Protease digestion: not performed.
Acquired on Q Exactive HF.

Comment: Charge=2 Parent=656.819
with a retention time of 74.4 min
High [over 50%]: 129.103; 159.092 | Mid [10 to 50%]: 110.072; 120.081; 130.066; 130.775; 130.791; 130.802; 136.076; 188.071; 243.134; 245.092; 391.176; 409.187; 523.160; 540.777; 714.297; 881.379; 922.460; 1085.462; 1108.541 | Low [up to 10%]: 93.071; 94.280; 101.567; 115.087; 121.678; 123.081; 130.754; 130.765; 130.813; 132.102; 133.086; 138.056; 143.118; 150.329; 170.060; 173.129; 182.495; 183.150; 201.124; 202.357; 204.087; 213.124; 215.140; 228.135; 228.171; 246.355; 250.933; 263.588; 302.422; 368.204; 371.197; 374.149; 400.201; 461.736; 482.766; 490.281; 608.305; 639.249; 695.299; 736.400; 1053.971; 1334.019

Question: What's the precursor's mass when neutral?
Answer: 1311.623 Da, where the mass equals 2 times (m/z − 1.00728).

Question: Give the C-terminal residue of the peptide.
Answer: The residue is tryptophan (W).

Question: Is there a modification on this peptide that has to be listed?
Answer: Nope.

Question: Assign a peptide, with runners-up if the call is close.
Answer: KVLEEHGEWW
P(correct): 99%

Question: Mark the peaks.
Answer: 110.07 Imm-H, 159.09 Imm-W, 228.17 b2, 391.18 y2, 461.74 b8^2+, 714.30 y5, 736.40 b6, 922.46 b8, 1085.46 y8, 1108.54 b9

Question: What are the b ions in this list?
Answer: b2, b6, b8 and b9.